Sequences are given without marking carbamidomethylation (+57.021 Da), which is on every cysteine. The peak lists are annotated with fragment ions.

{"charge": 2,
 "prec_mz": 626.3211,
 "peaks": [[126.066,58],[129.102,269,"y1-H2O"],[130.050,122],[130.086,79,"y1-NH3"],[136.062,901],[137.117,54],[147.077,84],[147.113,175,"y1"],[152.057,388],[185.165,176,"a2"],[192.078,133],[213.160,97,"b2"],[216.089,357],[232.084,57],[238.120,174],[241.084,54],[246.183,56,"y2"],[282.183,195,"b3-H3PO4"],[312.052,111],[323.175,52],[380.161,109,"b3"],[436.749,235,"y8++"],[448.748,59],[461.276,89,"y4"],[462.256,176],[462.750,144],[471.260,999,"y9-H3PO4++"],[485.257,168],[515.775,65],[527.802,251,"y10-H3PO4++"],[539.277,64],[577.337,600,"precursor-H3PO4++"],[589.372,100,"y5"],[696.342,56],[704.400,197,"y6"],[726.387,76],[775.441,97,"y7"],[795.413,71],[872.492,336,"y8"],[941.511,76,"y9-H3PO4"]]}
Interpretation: VLS[Phospho]PADKTNVK, almost certain
PTMs: phosphorylation on S3
Share of listed intensity explained: 55%
Cleavages seen: 8 of 10
Protein match: Hemoglobin subunit alpha (HBA1, P69905)
Protein's organism: Homo sapiens

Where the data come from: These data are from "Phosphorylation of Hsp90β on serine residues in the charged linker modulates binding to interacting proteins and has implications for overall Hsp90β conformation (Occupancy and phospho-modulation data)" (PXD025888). Sample species: Homo sapiens. Recorded on Orbitrap Fusion.